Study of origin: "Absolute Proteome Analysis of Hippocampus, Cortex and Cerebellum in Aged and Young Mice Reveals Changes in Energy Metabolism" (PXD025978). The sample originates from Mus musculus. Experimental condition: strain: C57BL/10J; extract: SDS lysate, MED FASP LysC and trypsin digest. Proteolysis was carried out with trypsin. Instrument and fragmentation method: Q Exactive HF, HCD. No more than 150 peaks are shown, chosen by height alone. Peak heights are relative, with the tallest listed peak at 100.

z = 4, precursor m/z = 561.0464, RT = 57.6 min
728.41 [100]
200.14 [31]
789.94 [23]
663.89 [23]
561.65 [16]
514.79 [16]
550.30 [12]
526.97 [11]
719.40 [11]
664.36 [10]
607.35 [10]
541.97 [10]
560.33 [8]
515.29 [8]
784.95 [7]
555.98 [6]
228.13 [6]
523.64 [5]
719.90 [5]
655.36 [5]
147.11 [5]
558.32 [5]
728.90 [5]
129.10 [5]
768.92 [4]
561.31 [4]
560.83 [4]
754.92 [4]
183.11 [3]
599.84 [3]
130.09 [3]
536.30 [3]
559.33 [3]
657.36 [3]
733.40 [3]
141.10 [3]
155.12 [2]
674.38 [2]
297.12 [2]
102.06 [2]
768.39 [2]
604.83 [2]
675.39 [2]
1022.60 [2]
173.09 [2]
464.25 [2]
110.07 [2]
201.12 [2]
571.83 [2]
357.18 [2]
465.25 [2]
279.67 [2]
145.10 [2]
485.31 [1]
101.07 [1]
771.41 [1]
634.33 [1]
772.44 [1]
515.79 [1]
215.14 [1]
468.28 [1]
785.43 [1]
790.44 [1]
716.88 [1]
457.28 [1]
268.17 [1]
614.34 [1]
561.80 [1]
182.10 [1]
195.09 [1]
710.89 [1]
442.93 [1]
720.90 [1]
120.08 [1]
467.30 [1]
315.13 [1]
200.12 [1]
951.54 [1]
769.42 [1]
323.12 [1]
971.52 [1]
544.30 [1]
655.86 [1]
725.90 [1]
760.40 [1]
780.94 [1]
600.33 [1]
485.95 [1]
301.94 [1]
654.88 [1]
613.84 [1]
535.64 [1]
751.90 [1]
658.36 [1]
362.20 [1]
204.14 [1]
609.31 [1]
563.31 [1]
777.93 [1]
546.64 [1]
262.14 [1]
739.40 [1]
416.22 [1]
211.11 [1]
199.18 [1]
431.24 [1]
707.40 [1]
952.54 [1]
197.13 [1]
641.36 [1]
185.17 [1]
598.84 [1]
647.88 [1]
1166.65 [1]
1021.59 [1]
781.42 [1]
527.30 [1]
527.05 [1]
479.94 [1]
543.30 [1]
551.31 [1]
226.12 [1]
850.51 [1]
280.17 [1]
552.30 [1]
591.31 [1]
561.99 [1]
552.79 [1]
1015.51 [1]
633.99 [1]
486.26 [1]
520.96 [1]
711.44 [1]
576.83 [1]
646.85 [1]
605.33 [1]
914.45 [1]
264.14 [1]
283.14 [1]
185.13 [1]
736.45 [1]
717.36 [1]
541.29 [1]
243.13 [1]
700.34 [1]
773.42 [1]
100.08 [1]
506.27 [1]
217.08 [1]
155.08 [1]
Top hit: RRIVGSPFDPTTEQGPQIDK, probability 90%
Mass error: +0.7 ppm | Intensity explained: 15% | Bond coverage: 9 of 19 | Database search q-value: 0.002 | Protein: Retinal dehydrogenase 2 (Aldh1a2, Q62148) | Protein's organism: Mus musculus | Order taken from the database: R1-F8, G15-I18
Explained peaks: {"101.07": "Imm-Q", "102.06": "Imm-E", "120.08": "Imm-F", "129.10": "y1-H2O", "130.09": "y1-NH3", "147.11": "y1", "262.14": "y2", "457.28": "b8 2+", "486.26": "b13 3+", "506.27": "b9-NH3 2+", "514.79": "b9 2+", "515.29": "b9 2+ isotope", "515.79": "b9 2+ 2nd isotope", "563.31": "b10 2+", "604.83": "b11-H2O 2+", "605.33": "b11-NH3 2+", "613.84": "b11 2+", "655.36": "b12-H2O 2+", "655.86": "b12-H2O 2+ isotope", "657.36": "y6", "658.36": "y6 isotope", "664.36": "b12 2+", "768.39": "y7-NH3", "785.43": "y7", "914.45": "y8", "1015.51": "y9"}